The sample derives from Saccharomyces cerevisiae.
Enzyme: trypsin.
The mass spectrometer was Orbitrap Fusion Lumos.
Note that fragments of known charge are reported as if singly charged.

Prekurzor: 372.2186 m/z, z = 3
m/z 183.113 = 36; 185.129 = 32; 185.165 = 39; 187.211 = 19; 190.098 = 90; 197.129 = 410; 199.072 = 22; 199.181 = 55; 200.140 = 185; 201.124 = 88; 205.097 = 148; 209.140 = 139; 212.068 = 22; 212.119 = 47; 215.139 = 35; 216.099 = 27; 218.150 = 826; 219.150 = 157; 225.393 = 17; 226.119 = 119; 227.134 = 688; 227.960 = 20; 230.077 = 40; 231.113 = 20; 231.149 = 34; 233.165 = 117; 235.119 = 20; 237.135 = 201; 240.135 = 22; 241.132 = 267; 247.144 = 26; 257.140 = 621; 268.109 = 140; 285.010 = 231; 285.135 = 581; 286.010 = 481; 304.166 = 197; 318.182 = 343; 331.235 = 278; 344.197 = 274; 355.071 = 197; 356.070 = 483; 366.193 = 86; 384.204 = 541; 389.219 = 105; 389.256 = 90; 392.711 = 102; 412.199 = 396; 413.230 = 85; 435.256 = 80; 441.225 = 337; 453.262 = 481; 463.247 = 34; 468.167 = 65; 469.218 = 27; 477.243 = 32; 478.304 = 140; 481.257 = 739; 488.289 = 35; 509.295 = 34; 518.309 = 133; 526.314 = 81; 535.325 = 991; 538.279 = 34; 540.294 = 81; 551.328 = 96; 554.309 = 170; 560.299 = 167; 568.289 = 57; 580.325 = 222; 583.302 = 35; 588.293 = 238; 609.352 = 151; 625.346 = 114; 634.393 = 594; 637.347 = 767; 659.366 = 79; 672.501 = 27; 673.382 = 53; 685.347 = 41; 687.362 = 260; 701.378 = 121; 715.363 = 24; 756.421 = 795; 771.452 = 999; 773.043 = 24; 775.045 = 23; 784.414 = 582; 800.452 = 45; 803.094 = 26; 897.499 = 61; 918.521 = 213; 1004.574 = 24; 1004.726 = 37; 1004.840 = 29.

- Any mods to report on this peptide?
  No, none.

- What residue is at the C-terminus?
  Lysine, K.

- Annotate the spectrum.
  y2 +AK 218.150
y3 +I 331.235
y4 +F 478.304
y5 +G 535.325
y6 +V 634.393
y7 +H 771.452
y8 +F 918.521
y9^2+ +V 509.295
b2 +PV 197.129
b3 +F 344.197
b4 +H 481.257
b4^2+ 241.132
b5 +V 580.325
b6 +G 637.347
b7 +F 784.414
b7^2+ 392.711
b8 +I 897.499
y2-18 200.140
y2-17 201.124
b4-18 463.247
a4 453.262
a6 609.352
a7 756.421
internal IA 185.129
internal GF 205.097
internal HV-28 209.140
internal VF-28 219.150
internal HV 237.135
internal VF 247.144
internal FH-28 257.140
internal FH 285.135
internal VGF 304.166
internal GFI 318.182
internal VFH 384.204
internal GFIA 389.219
internal FHVG 441.225

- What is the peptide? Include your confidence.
  PVFHVGFIAK
Confidence: almost certain

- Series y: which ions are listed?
  y2, y3, y4, y5, y6, y7, y8 and y9.